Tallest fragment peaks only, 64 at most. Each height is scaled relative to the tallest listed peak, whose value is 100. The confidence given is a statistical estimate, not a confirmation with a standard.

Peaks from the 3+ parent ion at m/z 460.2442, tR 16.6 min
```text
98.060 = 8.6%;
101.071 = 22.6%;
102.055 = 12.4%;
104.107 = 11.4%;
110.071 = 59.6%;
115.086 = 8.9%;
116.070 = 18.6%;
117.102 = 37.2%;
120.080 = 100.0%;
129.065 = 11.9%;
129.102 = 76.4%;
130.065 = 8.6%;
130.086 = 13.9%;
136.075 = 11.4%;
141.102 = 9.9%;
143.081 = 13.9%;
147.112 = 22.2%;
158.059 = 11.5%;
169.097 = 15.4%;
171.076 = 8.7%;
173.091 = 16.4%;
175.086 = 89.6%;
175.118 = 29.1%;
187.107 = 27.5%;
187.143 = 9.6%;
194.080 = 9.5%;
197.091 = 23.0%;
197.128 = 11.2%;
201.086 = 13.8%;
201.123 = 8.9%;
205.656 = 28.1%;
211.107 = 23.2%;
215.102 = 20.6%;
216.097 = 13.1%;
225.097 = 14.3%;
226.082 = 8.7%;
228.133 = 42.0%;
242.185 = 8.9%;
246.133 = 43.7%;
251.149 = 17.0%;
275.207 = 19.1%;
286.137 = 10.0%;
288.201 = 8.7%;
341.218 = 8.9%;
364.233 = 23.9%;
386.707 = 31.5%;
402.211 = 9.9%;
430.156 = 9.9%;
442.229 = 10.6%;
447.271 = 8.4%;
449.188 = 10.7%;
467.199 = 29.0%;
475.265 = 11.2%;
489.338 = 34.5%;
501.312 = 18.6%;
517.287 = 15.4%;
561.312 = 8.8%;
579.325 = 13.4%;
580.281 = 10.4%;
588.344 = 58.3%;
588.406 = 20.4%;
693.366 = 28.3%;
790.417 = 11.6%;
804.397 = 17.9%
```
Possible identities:
  [+42.0106]-TAAENDFVTLKK | 70%
Annotated peaks: [(147.112, "y1"), (275.207, "y2"), (489.338, "y4"), (588.406, "y5"), (215.102, "b2"), (286.137, "b3"), (129.102, "y1-H2O"), (130.086, "y1-NH3"), (197.091, "b2-H2O"), (116.070, "a1"), (187.107, "a2"), (430.156, "internal-AEND"), (102.055, "E immonium"), (120.080, "F immonium")]

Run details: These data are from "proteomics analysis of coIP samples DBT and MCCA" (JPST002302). Sampled organism(s): Mus musculus. Recorded for this sample: genotype: wild type; treatment: anti-MCCA antibody pull-down. Proteolytic enzyme: trypsin. Fragmentation was carried out by HCD, with Q Exactive as the instrument.